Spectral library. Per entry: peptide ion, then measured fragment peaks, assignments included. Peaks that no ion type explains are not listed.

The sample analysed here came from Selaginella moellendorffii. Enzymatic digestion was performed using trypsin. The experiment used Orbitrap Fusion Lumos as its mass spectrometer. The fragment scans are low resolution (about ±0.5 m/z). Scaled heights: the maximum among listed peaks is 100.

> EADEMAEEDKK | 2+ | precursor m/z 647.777
275.31 / 6 "y2"
316.26 / 2 "b3"
390.41 / 3 "y3"
427.31 / 7 "b4-H2O"
502.31 / 3 "y4-NH3"
519.45 / 5 "y4"
547.82 / 10 "y9++"
558.23 / 10 "b5-H2O"
639.03 / 100 "p-H2O++"
719.49 / 14 "y6"
720.42 / 3 "y6 iso1"
758.41 / 4 "b7-H2O"
850.53 / 7 "y7"
Chance of being right: 99%

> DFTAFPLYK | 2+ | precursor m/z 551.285
235.20 / 5 "a2"
263.16 / 4 "b2"
364.20 / 4 "b3"
417.31 / 6 "b4-H2O"
418.34 / 1 "b4-H2O iso1"
420.52 / 2 "y7++"
435.29 / 4 "b4"
520.47 / 6 "y4"
542.58 / 100 "p-H2O++"
582.38 / 3 "b5"
667.58 / 16 "y5"
668.55 / 6 "y5 iso1"
738.59 / 9 "y6"
739.59 / 4 "y6 iso1"
839.69 / 24 "y7"
840.69 / 9 "y7 iso1"
955.71 / 2 "b8"
Chance of being right: 99%

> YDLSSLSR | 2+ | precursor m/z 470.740
244.27 / 7 "y2-H2O"
251.13 / 11 "a2"
279.20 / 36 "b2"
375.38 / 6 "y3"
392.27 / 19 "b3"
393.23 / 4 "b3 iso1"
461.66 / 55 "p-H2O++"
462.40 / 53 "y4"
549.44 / 54 "y5"
550.36 / 14 "y5 iso1"
566.35 / 3 "b5"
644.54 / 4 "y6-H2O"
662.52 / 100 "y6"
663.51 / 31 "y6 iso1"
679.54 / 3 "b6"
777.59 / 11 "y7"
778.58 / 4 "y7 iso1"
Chance of being right: 99%

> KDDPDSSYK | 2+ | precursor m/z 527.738
341.33 / 22 "b3-H2O"
359.17 / 44 "b3"
397.46 / 8 "y3"
484.50 / 41 "y4"
571.35 / 16 "b5"
696.50 / 100 "y6"
697.52 / 25 "y6 iso1"
811.54 / 18 "y7"
812.63 / 8 "y7 iso1"
908.58 / 26 "b8"
926.69 / 71 "y8"
927.64 / 39 "y8 iso1"
Chance of being right: 98%

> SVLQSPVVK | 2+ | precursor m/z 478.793
159.17 / 9 "a2"
300.30 / 13 "b3"
385.97 / 100 "y7++"
425.46 / 4 "y4-NH3"
428.43 / 12 "b4"
442.48 / 7 "y4"
470.04 / 47 "p-H2O++"
515.51 / 6 "b5"
529.42 / 35 "y5"
640.52 / 4 "y6-NH3"
657.58 / 42 "y6"
658.53 / 14 "y6 iso1"
693.53 / 3 "b7-H2O"
753.59 / 4 "y7-NH3"
770.64 / 79 "y7"
771.65 / 32 "y7 iso1"
792.63 / 3 "b8-H2O"
810.68 / 20 "b8"
811.70 / 8 "b8 iso1"
Chance of being right: 99%

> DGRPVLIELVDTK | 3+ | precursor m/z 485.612
248.30 / 7 "y2"
288.30 / 8 "y5++"
319.73 / 10 "b6++"
352.70 / 12 "y6++"
363.26 / 20 "y3"
364.26 / 5 "y3 iso1"
376.42 / 74 "b7++"
409.52 / 48 "y7++"
441.05 / 100 "b8++"
462.36 / 61 "y4"
463.40 / 21 "y4 iso1"
479.73 / 9 "p-H2O+++"
497.53 / 47 "b9++"
547.08 / 29 "b10++"
575.51 / 51 "y5"
576.54 / 23 "y5 iso1"
638.50 / 72 "b6"
639.52 / 36 "b6 iso1"
655.31 / 15 "b12++"
704.56 / 92 "y6"
705.56 / 28 "y6 iso1"
751.62 / 34 "b7"
752.58 / 11 "b7 iso1"
817.67 / 14 "y7"
818.70 / 4 "y7 iso1"
880.65 / 26 "b8"
881.72 / 10 "b8 iso1"
Chance of being right: 99%